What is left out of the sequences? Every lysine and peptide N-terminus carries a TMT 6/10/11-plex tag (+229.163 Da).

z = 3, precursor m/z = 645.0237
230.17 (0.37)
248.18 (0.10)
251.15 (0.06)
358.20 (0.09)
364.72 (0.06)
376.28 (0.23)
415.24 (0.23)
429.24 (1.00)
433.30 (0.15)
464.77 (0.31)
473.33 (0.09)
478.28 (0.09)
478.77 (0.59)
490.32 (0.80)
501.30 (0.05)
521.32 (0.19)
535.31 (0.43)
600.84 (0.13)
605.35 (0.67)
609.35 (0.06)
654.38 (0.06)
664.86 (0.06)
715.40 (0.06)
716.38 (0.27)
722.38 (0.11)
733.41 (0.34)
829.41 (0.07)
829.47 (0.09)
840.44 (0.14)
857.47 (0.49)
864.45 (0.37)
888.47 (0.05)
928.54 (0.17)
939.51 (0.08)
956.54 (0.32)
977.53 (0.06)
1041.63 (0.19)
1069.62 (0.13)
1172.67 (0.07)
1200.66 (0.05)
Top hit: RDGIGEVIMQDGGK 0.99
PTMs: only the fixed ones; Chemical formula: C76[13C]8H143N21[15N]2O26S; Monoisotopic mass: 1932.0504 Da; Mass error: -0.6 ppm; Intensity explained: 87%; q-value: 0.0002; From protein: Intermembrane lipid transfer protein Vps13 (Vps13, A1Z713); Residues: 2615-2628
Explained peaks: y1 at 376.28 | y2 at 433.30 | y3 at 490.32 | y4 at 605.35 | y5 at 733.41 | y6 at 864.45 | y7 at 977.53 | b2 at 501.30 | b2++ at 251.15 | b5++ at 364.72 | b6 at 857.47 | b6++ at 429.24 | b7 at 956.54 | b7++ at 478.77 | b8 at 1069.62 | b8++ at 535.31 | b9 at 1200.66 | b9++ at 600.84 | b10++ at 664.86 | b11++ at 722.38 | y5-H2O at 715.40 | y5-NH3 at 716.38 | y5-H2O++ at 358.20 | b4-NH3 at 654.38 | b6-NH3 at 840.44 | b7-NH3 at 939.51 | a6 at 829.47 | a7 at 928.54 | a8 at 1041.63 | a9 at 1172.67 | intact tag at 230.17

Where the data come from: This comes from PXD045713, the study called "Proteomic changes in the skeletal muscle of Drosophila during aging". The sample was prepared from Drosophila melanogaster. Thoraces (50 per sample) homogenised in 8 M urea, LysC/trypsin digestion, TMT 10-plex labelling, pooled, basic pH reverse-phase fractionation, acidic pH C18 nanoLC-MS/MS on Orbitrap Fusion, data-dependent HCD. Experimental condition: run type: fraction series; strain: w1118; material: thorax (skeletal muscle), male; mixed conditions: age 1 week and 8 weeks; fraction: 11. The protein sample was treated with trypsin for digestion. These are HCD spectra acquired on Orbitrap Fusion.